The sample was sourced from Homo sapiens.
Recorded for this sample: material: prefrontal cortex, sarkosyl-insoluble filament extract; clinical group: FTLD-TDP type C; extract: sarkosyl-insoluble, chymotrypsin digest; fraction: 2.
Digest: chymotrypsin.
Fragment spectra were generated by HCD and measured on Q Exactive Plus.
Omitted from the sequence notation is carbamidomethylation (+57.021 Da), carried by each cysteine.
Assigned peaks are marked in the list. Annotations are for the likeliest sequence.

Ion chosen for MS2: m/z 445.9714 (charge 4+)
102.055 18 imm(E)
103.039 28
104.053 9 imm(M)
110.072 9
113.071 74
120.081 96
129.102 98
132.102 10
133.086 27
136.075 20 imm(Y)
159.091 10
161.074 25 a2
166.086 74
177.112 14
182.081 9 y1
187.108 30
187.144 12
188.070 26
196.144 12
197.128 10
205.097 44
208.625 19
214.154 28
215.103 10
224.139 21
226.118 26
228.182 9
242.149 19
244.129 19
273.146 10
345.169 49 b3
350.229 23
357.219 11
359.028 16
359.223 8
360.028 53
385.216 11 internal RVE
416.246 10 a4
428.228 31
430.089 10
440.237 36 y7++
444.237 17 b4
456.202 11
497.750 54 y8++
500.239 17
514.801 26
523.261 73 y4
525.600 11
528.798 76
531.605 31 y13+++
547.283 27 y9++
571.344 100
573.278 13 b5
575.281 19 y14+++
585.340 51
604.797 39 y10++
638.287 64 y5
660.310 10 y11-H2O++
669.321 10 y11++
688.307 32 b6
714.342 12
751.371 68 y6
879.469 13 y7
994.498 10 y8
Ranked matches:
1. GMRVEDVDKLDQRGY (confidence 0.99)
Modified residues: none
Chemical formula: C74H121N23O26S
Share of listed intensity explained: 36%
Bond coverage: 12 of 14
Protein match: Glycogen phosphorylase, muscle form (PYGM, P11217)
Location: 713-727
Order not shown by the fragments: Q12-G14